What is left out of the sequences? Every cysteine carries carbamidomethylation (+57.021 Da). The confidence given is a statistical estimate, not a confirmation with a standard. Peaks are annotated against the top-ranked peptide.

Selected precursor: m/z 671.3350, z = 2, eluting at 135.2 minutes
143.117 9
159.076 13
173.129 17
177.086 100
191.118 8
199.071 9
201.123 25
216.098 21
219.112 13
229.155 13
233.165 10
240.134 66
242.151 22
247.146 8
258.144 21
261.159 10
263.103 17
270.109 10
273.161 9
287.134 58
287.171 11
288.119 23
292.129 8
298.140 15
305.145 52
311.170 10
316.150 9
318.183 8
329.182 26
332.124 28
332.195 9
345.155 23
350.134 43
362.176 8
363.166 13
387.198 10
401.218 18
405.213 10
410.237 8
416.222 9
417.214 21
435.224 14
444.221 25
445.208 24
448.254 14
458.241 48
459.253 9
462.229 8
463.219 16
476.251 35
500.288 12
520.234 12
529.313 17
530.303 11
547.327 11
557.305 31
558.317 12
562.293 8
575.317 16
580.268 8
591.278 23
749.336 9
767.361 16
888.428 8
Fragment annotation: y2 +SA at 177.086 | y3 +Q at 305.145 | y7 at 767.361 | b3 +GSI at 258.144 | b4 +F at 405.213 | b5 +A at 476.251 | b6 +V at 575.317 | y2-H2O at 159.076 | y3-H2O at 287.134 | y3-NH3 at 288.119 | b3-H2O at 240.134 | b4-H2O at 387.198 | b5-H2O at 458.241 | b6-H2O at 557.305 | a5 at 448.254 | a6 at 547.327 | internal SI-CO at 173.129 | internal FA-CO at 191.118 | internal SI at 201.123 | internal QS at 216.098 | internal FA at 219.112 | internal IF-CO at 233.165 | internal IQ at 242.151 | internal IF at 261.159 | internal FD at 263.103 | internal DSI-H2O at 298.140 | internal SIQ-H2O at 311.170 | internal DSI at 316.150 | internal FAV at 318.183 | internal SIQ at 329.182 | internal FDS-H2O at 332.124 | internal IFA at 332.195 | internal FDS at 350.134 | internal FDSI at 463.219
Suggested sequence: GSIFAVFDSIQSA
Match confidence: confident
PTMs: none; Theoretical neutral mass: 1340.6612 Da; Mass error: -4.3 ppm; Matched intensity: 69%; Bonds covered: 6 of 12; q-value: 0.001; Taxon: Cricetulus griseus; Termini: one end was not made by the enzyme; Order not fixed by the main ion series: G1-I3, F7-I10, S12-A13

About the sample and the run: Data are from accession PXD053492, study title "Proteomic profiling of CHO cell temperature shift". Source organism: Cricetulus griseus. Sample details: strain: CHO-K1 (monoclonal antibody producing); material: cells; medium: SFM-II; treatment: 37 °C (no shift). Proteolytic enzyme: trypsin. Instrument: Orbitrap Eclipse (fragmentation by HCD).